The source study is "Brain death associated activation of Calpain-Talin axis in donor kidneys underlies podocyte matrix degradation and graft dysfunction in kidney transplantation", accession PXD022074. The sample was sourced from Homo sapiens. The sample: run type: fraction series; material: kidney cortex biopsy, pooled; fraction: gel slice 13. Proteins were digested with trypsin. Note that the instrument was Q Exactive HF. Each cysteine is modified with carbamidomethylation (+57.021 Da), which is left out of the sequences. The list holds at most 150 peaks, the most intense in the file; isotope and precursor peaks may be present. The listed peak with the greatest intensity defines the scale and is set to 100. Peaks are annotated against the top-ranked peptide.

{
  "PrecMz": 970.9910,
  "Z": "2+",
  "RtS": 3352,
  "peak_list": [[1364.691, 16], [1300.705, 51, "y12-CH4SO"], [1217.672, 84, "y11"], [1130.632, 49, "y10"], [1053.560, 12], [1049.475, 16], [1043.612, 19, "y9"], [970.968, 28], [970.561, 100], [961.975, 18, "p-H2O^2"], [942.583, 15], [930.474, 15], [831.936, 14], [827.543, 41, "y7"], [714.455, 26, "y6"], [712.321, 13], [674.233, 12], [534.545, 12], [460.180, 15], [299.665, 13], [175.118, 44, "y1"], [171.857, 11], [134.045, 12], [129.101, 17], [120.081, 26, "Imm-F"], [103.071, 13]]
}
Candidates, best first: {"VDFNTM[Oxidation]SSTDLLNALKR": "highly likely, 90%"}
Modified residues: oxidation on M6
Calculated mass: 1939.9673 Da
Mass error: +0.1 ppm
Backbone bonds with an ion: 6 of 16
Protein match: UDP-glucuronosyltransferase 2B7 (UGT2B7, P16662)
Stretches of unproven order: V1-M6, T9-D10, L12-K16